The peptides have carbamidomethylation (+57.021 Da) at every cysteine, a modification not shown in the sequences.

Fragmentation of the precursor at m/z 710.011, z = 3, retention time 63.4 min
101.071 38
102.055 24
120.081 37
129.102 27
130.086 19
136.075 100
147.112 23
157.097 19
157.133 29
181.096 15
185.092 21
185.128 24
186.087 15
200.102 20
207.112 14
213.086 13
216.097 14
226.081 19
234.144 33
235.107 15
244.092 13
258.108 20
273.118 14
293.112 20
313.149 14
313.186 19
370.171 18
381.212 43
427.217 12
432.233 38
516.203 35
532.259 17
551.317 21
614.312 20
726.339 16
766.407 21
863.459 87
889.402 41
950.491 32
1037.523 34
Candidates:
1. LAQETAYENASSPSQGIFSK (confidence 0.99)
PTMs: none; Formula: C92H142N24O34; Species: Brugia malayi; Neutral mass: 2127.011 Da; Residues whose order the peaks leave open: L1-A2, E4-A6, Y7-A10, S14-Q15, G16-I17
Assigned peaks: 101.071 -> imm. Q; 102.055 -> imm. E; 120.081 -> imm. F; 129.102 -> y1-H2O; 130.086 -> y1-NH3; 136.075 -> imm. Y; 147.112 -> y1; 157.097 -> int. SP-CO; 157.133 -> a2; 185.092 -> int. SP; 185.128 -> b2; 186.087 -> int. NA; 200.102 -> int. AQ; 207.112 -> int. AY-CO; 216.097 -> int. SQ; 226.081 -> int. EN-H2O; 234.144 -> y2; 235.107 -> int. AY; 244.092 -> int. EN; 258.108 -> int. QE; 273.118 -> int. NAS; 293.112 -> int. YE; 313.149 -> int. PSQ; 313.186 -> b3; 370.171 -> int. PSQG; 381.212 -> y3; 432.233 -> y8++; 551.317 -> y5; 614.312 -> b6; 766.407 -> y7; 863.459 -> y8; 950.491 -> y9; 1037.523 -> y10

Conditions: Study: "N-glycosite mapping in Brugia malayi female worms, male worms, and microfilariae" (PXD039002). Sample species: Brugia malayi. Protease: trypsin. For these measurements the instrument was Q Exactive and fragmentation was done by HCD.